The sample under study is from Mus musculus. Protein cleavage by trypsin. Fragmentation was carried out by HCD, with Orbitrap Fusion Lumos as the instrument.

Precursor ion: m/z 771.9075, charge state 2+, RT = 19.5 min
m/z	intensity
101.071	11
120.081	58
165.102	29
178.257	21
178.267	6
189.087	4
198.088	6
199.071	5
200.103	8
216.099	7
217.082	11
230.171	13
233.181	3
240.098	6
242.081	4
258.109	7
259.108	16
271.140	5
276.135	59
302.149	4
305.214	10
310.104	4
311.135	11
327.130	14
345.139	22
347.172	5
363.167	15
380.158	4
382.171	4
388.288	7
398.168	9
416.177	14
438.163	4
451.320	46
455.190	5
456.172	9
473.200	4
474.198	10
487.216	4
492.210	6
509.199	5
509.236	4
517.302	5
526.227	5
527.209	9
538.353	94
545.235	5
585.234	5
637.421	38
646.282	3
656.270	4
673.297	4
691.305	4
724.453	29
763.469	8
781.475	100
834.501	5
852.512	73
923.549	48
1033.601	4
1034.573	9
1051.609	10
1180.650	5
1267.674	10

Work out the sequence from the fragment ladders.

The precursor's neutral mass is 1541.800 Da, given m/z 771.9075 and charge 2+.

Reading the y ions from the C-terminus, with water plus a proton (19.018) as the start:
y1 451.320: +432.302 = K(+304.21)
y2 538.353: +87.033 = S
y3 637.421: +99.068 = V
y4 724.453: +87.032 = S
y5 781.475: +57.022 = G
y6 852.512: +71.037 = A
y7 923.549: +71.037 = A
y8 1051.609: +128.060 = Q
y9 1180.650: +129.041 = E
y10 1267.674: +87.024 = S
End of the y ladder to MH+: 275.13 = a gap (could be F + Q, in either order)

b ions read from the N-terminal end; the starting point is a proton (1.007):
b2 276.135: +275.128 = a gap (could be F + Q, in either order)
b3 363.167: +87.032 = S
b4 492.210: +129.043 = E
b6 691.305: +199.095 = a gap (could be A + Q, in either order)

That gives [275.128 Da]SEQAAGSVSK[+304.2071]; these steps do not settle the rest.

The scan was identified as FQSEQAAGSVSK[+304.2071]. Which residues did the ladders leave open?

FQ weighs 275.127, for the gap of 275.128.
Peptide mass: 1541.801 Da (calculated).

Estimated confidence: high, 99%
Fragment matches: 101.07 -> imm(Q) | 120.08 -> imm(F) | 189.09 -> int(SE-CO) | 198.09 -> int(QS-H2O) | 199.07 -> int(SE-H2O) | 200.10 -> int(QA) | 216.10 -> int(QS) | 217.08 -> int(SE) | 240.10 -> int(EQ-H2O) | 258.11 -> int(EQ) | 259.11 -> b2-NH3 | 271.14 -> int(QAA) | 276.14 -> b2 | 305.21 -> tag ion | 327.13 -> int(QSE-H2O) | 345.14 -> int(QSE) | 363.17 -> b3 | 416.18 -> int(SEQA) | 451.32 -> y1 | 473.20 -> int(QSEQ) | 474.20 -> b4-H2O | 492.21 -> b4 | 517.30 -> y8-H2O++ | 538.35 -> y2 | 637.42 -> y3 | 673.30 -> b6-H2O | 691.31 -> b6 | 724.45 -> y4 | 763.47 -> y5-H2O | 781.48 -> y5 | 834.50 -> y6-H2O | 852.51 -> y6 | 923.55 -> y7 | 1033.60 -> y8-H2O | 1034.57 -> y8-NH3 | 1051.61 -> y8 | 1180.65 -> y9 | 1267.67 -> y10